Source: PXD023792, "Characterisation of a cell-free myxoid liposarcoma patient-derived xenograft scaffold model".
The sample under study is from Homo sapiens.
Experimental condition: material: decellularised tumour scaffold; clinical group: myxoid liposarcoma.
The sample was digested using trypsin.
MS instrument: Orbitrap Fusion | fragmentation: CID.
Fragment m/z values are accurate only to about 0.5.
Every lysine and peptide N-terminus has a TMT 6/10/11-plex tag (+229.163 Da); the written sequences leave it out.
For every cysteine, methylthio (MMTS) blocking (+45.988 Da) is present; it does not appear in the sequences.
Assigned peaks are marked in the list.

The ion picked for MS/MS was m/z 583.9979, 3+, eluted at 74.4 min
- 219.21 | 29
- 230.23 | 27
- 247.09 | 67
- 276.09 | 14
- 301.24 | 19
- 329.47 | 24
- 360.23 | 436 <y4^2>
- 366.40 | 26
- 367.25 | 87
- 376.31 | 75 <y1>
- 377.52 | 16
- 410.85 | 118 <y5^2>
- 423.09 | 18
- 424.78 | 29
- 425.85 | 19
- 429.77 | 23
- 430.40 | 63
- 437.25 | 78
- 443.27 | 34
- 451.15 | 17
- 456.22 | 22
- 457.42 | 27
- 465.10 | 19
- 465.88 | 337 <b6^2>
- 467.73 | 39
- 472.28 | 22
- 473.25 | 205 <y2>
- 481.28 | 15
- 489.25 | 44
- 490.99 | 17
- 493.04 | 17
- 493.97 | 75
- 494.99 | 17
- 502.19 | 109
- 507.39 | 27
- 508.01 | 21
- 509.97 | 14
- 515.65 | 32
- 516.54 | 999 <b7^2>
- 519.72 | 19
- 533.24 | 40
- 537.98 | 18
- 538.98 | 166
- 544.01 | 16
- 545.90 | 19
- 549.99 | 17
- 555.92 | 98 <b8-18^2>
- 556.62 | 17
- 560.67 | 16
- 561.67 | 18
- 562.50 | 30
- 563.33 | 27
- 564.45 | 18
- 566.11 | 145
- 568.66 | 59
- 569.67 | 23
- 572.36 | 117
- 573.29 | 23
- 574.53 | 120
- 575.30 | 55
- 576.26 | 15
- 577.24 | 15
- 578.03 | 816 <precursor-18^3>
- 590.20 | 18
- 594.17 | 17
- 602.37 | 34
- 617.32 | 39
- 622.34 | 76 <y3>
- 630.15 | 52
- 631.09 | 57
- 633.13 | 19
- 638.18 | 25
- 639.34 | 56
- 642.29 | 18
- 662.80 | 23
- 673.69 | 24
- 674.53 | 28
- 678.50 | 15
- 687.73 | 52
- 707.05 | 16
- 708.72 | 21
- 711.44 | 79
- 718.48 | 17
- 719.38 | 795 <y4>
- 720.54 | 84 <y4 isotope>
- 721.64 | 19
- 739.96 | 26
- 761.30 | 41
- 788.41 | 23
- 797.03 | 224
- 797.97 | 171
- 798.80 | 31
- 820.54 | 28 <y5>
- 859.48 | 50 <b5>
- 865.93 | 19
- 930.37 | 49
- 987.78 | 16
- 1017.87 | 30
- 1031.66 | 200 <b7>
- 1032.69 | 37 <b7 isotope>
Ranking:
* IIQFQATPCPK - 0.99
Calculated mass: 1748.9723 Da
Intensity explained: 56%
Bonds covered: 6 of 10
From protein: Recombining binding protein suppressor of hairless (RBPJ, Q06330)
Protein positions: 305-315
Species: Homo sapiens
Precursor neutral mass: 1748.972 Da
Order not shown by the fragments: I1-Q5